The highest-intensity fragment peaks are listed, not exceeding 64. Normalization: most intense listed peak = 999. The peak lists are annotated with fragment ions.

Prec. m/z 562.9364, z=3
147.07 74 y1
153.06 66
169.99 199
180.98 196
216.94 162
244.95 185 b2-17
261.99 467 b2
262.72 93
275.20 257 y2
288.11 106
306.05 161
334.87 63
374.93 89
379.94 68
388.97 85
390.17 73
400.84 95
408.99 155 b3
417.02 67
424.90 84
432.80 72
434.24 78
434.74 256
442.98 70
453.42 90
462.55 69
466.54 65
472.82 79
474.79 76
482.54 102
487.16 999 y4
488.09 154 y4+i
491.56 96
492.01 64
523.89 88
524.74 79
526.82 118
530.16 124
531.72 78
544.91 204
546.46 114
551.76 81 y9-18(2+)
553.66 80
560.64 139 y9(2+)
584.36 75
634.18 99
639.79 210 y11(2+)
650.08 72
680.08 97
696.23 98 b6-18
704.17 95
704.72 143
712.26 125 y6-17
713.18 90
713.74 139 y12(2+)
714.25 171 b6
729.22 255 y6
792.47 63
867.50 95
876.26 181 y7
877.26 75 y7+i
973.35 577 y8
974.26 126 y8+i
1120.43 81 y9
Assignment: NM(ox)FGTFPFNQPDKK [firm]
Chemical formula: C77H111N19O22S; Calculated mass: 1685.7872 Da; Intensity explained: 51%; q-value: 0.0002; Protein: Polyhydroxyalkanoate synthesis repressor PhaR (phaR, Q0KBP6); Organism: Cupriavidus necator; Order not shown by the fragments: N1-M2, G4-T5, N9-Q10, P11-D12

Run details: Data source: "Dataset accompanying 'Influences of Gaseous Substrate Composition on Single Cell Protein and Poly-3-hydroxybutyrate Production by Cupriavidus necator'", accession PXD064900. The sample material stems from Cupriavidus necator H16. Sample conditions: strain: H16 (ATCC 17699); material: cell pellet; medium: defined minimal medium DSM 55 modified. Proteins were cut into peptides with trypsin. MS/MS acquired on Orbitrap Fusion Lumos. MS2 resolution: low (0.5 m/z tolerance).